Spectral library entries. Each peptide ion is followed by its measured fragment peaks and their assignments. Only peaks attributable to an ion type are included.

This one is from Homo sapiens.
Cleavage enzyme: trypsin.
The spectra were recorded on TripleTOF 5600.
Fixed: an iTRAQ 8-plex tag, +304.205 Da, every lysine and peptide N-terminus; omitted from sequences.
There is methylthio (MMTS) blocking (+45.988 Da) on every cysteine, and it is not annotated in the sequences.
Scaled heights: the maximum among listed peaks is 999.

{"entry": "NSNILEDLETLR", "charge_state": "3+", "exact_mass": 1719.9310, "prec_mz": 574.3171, "Mz": [102.0560,175.1171,419.2493,488.2814,506.2857,518.2964,620.3282,631.3727,733.4222,746.4166,875.4615], "ab": [190,236,350,212,236,288,999,336,363,336,434], "ion": ["immonium E","y1+","b1+","b2-H2O+","b2+","y4+","b3+","y5+","b4+","y6+","y7+"]}
Match confidence: 99%

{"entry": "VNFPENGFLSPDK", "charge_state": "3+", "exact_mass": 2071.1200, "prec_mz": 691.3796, "Mz": [172.0738,185.0928,227.1045,332.2046,404.2886,451.3181,518.3256,566.3396,637.4037,663.4019,665.3931,750.4238,845.5023,863.5091,891.4949,1005.5313,1062.5532,1181.6539,1209.6222], "ab": [144,192,216,361,822,938,942,432,442,999,850,496,48,249,338,69,412,96,242], "ion": ["internal-NG","internal-SP","internal-PE","y3++","b1+","y1+","b2+","y2+","a3+","y3+","b3+","y4+","y5-H2O+","y5+","b5+","b6+","b7+","y8+","b8+"]}
Match confidence: 99%

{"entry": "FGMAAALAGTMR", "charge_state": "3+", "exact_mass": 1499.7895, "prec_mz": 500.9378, "Mz": [104.0554,158.0925,185.1276,289.1370,407.2058,447.1937,452.2798,464.2272,509.3038,535.2704,612.3538,640.3447,648.3424,683.3840,711.3898,719.3827,782.4223,790.4124,853.4688], "ab": [214,214,117,176,79,123,556,529,999,790,248,667,414,97,531,278,428,162,284], "ion": ["immonium M","y1-NH3+","internal-AL","y2-NH3+","y3+","y4-NH3+","b1+","y4+","b2+","y5+","a3+","b3+","y6+","a4+","b4+","y7+","b5+","y8+","b6+"]}
Match confidence: 99%

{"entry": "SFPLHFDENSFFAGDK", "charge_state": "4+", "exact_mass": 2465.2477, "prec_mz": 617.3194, "Mz": [110.0723,305.2101,392.2440,451.3154,511.3267,539.3102,566.3497,623.3683,639.3333,694.4039,730.8539,749.4622,886.5096,1478.7201], "ab": [470,325,128,999,114,129,128,350,140,158,185,133,74,85], "ion": ["immonium H","intact tag","b1+","y1+","a2+","b2+","y2+","y3+","b8++","y4+","b10-H2O++","b4+","b5+","b10+"]}
Match confidence: 99%